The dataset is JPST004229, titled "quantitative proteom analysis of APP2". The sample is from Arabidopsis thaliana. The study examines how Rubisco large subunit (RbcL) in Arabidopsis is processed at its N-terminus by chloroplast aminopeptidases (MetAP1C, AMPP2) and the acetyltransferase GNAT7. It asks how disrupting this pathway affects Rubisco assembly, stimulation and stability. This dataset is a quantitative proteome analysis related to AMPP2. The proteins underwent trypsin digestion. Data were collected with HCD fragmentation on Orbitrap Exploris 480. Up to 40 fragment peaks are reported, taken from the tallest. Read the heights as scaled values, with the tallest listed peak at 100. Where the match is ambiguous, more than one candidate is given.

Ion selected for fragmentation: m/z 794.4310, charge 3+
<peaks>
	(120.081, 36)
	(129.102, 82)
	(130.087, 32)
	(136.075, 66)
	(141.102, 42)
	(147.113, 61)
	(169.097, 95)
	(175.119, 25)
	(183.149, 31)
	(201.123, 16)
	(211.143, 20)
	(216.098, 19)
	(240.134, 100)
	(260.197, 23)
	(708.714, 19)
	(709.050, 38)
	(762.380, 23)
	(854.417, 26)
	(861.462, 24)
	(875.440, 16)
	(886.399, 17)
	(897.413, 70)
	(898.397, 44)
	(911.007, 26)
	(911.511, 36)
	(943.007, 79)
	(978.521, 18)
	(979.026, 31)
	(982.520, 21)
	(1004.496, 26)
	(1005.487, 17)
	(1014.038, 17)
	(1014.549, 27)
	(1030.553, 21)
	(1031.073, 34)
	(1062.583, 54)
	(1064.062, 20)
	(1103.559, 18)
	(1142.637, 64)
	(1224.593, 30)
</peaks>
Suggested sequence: ASVPAAPAM(+15.99)EGLKPAISLSENALK
Confidence in the match: 0.90
Next best: none in contention
Molecular formula: C104H177N27O34S; Mass error: +1.7 ppm; Explained intensity: 48%; Cleavages seen: 8 of 23; Cleavage: one end was not made by the enzyme; Stretches of unproven order: A1-V3, P7-K13, P14-I16, S17-A22
Fragment matches: 129.10 is y1-H2O+, 130.09 is y1-NH3+, 147.11 is y1+, 240.13 is b3-H2O+, 260.20 is y2+, 708.71 is y21+++, 709.05 is y21+++ M+1, 861.46 is y8+, 911.01 is y18-CH4SO++, 911.51 is y18-CH4SO++ M+1, 943.01 is y18++, 978.52 is y19++, 979.03 is y19++ M+1, 1014.04 is y20++, 1062.58 is y21++, 1142.64 is y11+